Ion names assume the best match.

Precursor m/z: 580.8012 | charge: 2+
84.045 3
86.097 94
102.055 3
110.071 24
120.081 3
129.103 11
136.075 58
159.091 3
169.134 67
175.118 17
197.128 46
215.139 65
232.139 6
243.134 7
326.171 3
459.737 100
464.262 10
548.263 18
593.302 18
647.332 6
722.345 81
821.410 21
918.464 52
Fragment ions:
y1 +R 175.12
y4 +FAA 464.26
y5 +E 593.30
y6 +E 722.35
y7 +V 821.41
y8 +P 918.46
y8²⁺ 459.74
b2 +EL 243.13
a1 102.06
a2 215.14
PV-CO internal 169.13
PV internal 197.13
PVE internal 326.17
imm(E-H2O) 84.05
imm(L/I) 86.10
imm(F) 120.08
Sequence: ELPVEEFAAR
Assignment confidence: 99%
Modified residues: none
Molecular formula: C52H81N13O17
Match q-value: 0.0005
From protein: Glutamate--tRNA ligase (gltX, Q88LF6)
Protein positions: 328-337
Neutral mass: 1159.588 Da
Order not shown by the fragments: E1-L2, F7-A9

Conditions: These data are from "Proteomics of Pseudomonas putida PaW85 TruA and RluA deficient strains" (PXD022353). The sample was prepared from Pseudomonas putida KT2440. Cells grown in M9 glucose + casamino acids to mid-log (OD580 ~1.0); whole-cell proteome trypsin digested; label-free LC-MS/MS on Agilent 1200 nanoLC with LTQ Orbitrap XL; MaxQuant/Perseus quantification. Experimental condition: strain: PaW85 (KT2440 isogenic); material: whole cells; genotype: wild type; medium: M9 glucose + casamino acids; time: mid-log phase. The protease used was trypsin. Data acquired on LTQ Orbitrap XL.